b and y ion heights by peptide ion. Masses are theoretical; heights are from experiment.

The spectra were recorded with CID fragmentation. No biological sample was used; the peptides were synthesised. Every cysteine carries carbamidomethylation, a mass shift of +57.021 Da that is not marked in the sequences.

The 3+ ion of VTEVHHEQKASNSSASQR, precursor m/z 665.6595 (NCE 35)
201.123	5	b2
330.166	7	b3
390.210	3	y3
429.234	7	b4
461.247	4	y4
480.730	14	b8(2+)
518.263	36	y10(2+)
544.778	58	b9(2+)
548.279	34	y5
566.293	20	b5
580.296	51	b10(2+)
582.292	32	y11(2+)
623.812	29	b11(2+)
635.311	42	y6
646.813	32	y12(2+)
680.834	11	b12(2+)
703.352	19	b6
715.343	100	y13(2+)
724.350	14	b13(2+)
749.354	27	y7
783.872	40	y14(2+)
803.384	3	b15(2+)
832.395	40	b7
833.406	42	y15(2+)
836.386	82	y8
897.927	60	y16(2+)
907.423	50	y9
910.930	8	b17(2+)
948.451	14	y17(2+)
960.453	16	b8
1035.518	6	y10
1088.548	4	b9
1163.576	3	y11

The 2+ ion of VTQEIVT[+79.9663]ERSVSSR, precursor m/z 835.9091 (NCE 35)
262.151	2	y2
329.182	2	b3
349.183	18	y3
410.717	4	y7(2+)
448.251	12	y4
458.225	12	b4
501.224	14	y8(2+)
535.283	47	y5
550.758	11	y9(2+)
568.771	3	b9(2+)
571.309	37	b5
607.300	28	y10(2+)
612.287	5	b10(2+)
661.821	10	b11(2+)
670.377	19	b6
671.822	12	y11(2+)
691.385	55	y6
705.337	9	b12(2+)
735.851	15	y12(2+)
786.375	25	y13(2+)
820.427	100	y7
851.391	6	b7
980.434	1	b8
1001.441	50	y8
1100.510	23	y9
1136.535	19	b9
1213.594	8	y10
1223.567	9	b10
1322.635	7	b11
1342.636	1	y11
1470.695	2	y12

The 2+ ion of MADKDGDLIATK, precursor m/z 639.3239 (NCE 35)
203.085	4	b2
248.160	15	y2
318.112	14	b3
319.198	28	y3
359.211	3	y7(2+)
416.724	2	y8(2+)
423.687	2	b8(2+)
432.282	9	y4
446.207	10	b4
480.772	41	y9(2+)
515.747	7	b10(2+)
538.285	72	y10(2+)
545.366	51	y5
561.234	32	b5
566.271	4	b11(2+)
573.804	49	y11(2+)
618.255	5	b6
660.393	4	y6
717.414	66	y7
733.282	43	b7
832.441	100	y8
846.366	21	b8
959.450	29	b9
960.536	31	y9
1030.487	24	b10
1075.563	21	y10
1131.535	18	b11
1146.600	8	y11

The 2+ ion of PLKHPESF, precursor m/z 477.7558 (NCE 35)
166.086	20	y1
211.144	29	b2
253.118	45	y2
287.179	1	b5(2+)
339.239	43	b3
351.700	44	b6(2+)
372.687	5	y6(2+)
382.161	5	y3
395.216	92	b7(2+)
429.229	13	y7(2+)
573.351	4	b5
616.273	37	y5
702.393	47	b6
744.367	100	y6
789.425	8	b7
857.452	23	y7